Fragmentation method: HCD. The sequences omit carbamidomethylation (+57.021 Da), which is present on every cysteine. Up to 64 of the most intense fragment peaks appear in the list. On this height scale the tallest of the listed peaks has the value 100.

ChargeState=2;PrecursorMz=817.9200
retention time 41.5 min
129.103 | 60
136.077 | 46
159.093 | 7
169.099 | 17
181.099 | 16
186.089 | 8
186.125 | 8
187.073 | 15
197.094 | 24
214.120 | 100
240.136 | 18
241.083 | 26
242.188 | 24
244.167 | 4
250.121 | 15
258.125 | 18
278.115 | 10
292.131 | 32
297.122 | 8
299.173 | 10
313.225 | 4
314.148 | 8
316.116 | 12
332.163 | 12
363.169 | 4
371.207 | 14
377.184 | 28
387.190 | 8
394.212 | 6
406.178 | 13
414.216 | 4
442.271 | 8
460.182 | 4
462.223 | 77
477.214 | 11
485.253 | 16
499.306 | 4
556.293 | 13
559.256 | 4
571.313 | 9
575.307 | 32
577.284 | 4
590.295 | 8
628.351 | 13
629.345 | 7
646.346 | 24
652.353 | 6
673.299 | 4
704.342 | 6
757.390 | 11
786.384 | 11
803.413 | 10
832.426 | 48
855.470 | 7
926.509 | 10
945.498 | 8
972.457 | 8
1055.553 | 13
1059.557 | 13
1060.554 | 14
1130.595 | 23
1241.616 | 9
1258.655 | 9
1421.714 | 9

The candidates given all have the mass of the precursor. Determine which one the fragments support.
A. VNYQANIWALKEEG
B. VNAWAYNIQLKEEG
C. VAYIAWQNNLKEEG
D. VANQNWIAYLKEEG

Candidate A. Per candidate, the matched b and y ions number 11 for A, 4 for B, 3 for C and 2 for D.

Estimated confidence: very strong, 99%
Peaks accounted for: 214.120 is b(2), 462.223 is y(4), 832.426 is y(7), 136.077 is immonium Y, 292.131 is int(YQ), 575.307 is y(5), 377.184 is b(3), 197.094 is b(2)-17, 646.346 is y(6), 242.188 is int(LK), 1130.595 is y(10), 258.125 is int(WA), 485.253 is int(ANIW), 187.073 is y(2)-18, 250.121 is int(NY-28), 1060.554 is y(9) M+1, 1059.557 is y(9), 406.178 is int(NYQ), 316.116 is y(3)-18, 786.384 is b(7)-17, 477.214 is int(NYQA), 803.413 is b(7), 299.173 is int(ANI), 278.115 is int(NY), 1258.655 is y(11), 1241.616 is y(11)-17, 1421.714 is y(12), 186.125 is a(2), 972.457 is b(8)-17, 186.089 is int(AN), 442.271 is int(ALKE), 387.190 is int(KEE), 314.148 is int(QAN), 159.093 is immonium W, 313.225 is int(ALK), 414.216 is int(NIW), 559.256 is b(5)-17, 499.306 is int(WALK), 673.299 is b(6)-17, 363.169 is int(YQA)